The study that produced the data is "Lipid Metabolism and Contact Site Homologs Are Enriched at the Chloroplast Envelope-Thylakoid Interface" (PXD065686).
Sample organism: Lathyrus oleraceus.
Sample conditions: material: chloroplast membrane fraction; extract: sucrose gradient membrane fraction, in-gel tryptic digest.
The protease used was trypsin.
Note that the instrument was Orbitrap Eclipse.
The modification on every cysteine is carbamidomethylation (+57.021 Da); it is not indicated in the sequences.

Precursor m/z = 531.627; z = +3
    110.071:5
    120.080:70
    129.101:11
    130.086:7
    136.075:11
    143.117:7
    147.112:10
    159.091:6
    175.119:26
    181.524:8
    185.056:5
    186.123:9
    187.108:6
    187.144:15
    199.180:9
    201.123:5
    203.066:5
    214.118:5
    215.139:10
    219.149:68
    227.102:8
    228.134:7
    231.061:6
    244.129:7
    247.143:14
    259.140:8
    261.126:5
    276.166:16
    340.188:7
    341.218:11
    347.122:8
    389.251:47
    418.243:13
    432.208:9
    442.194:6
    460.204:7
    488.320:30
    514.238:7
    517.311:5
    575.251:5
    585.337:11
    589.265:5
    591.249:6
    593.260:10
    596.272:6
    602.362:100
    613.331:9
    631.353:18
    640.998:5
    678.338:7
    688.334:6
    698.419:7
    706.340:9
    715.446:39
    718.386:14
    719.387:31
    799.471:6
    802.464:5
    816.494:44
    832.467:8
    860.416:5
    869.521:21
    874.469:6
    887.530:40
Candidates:
1. FVSSDGLATLNVITR (0.99)
Theoretical neutral mass: 1591.8570 Da
Intensity explained: 69%
From protein: Uncharacterized protein (KIW84_064018, A0A9D5AAH8)
Protein positions: 129-143
Neutral mass: 1591.859 Da
Assigned peaks:
602.362	y5
120.080	F immonium
219.149	a2
389.251	y3
816.494	y7
887.530	y8
715.446	y6
488.320	y4
175.119	y1
869.521	y8-H2O
276.166	y2
187.144	internal TL-CO
247.143	b2
585.337	y5-NH3
593.260	b6
215.139	internal TL
186.123	y3-H2O 2+
706.340	b7
347.122	internal SSDG
259.140	y2-NH3
228.134	internal LN
698.419	y6-NH3
799.471	y7-NH3
187.108	internal VS
688.334	b7-H2O
860.416	b9-H2O
575.251	b6-H2O
214.118	internal NV
203.066	internal SD
185.056	internal SD-H2O